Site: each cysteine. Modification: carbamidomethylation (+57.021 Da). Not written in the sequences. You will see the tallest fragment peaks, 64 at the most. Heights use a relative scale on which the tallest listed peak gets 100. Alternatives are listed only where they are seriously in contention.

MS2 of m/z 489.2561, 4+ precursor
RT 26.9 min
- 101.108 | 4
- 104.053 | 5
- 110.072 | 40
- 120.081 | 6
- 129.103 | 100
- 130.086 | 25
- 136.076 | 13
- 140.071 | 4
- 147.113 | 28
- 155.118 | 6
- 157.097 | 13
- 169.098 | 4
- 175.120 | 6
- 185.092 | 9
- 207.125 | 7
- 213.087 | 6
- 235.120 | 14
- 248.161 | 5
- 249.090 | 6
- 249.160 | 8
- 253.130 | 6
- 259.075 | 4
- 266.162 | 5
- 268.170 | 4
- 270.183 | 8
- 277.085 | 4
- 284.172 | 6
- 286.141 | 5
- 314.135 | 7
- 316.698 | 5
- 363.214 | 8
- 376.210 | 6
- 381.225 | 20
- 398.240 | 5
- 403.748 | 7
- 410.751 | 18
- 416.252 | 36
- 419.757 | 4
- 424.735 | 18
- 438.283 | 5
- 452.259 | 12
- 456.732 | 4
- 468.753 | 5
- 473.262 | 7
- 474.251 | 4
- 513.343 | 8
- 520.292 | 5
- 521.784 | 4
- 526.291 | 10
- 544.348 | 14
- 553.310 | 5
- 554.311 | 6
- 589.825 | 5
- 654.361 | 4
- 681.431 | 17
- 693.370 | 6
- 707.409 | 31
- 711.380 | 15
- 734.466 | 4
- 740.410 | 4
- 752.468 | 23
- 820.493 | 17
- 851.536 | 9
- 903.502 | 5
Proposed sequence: M[+15.9949]ETPAIRPPPHGTTAPHK
Match confidence: very high
Precursor mass error: +3.2 ppm | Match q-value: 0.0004 | Organism: Homo sapiens
Fragment matches: [(101.108, "Imm-K"), (104.053, "Imm-M"), (110.072, "Imm-H"), (129.103, "y1-18"), (130.086, "y1-17"), (147.113, "y1"), (213.087, "b2-64"), (249.090, "a2"), (259.075, "b2-18"), (266.162, "y2-18"), (277.085, "b2"), (284.172, "y2"), (314.135, "b3-64"), (363.214, "y3-18"), (381.225, "y3"), (438.283, "int(PAIR)"), (452.259, "y4"), (456.732, "b8^2+"), (521.784, "y10^2+"), (526.291, "y15^3+"), (553.310, "y5"), (654.361, "y6"), (693.370, "y7-18"), (711.380, "y7"), (740.410, "y14^2+")]
Probable co-eluting peptide: GVIYKPATK, 2+, precursor 488.80. Ions: b2 157.097, y2 248.161, b3 270.183, y4 416.252, y5 544.348, y6 707.409, y7 820.493

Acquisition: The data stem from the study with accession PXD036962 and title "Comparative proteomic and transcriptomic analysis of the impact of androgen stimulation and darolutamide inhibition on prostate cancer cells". The sample was sourced from Homo sapiens. Sample conditions: strain: VCaP; material: prostate cancer cell line. The digesting enzyme was trypsin. Fragmentation by HCD; spectra measured on Q Exactive Plus.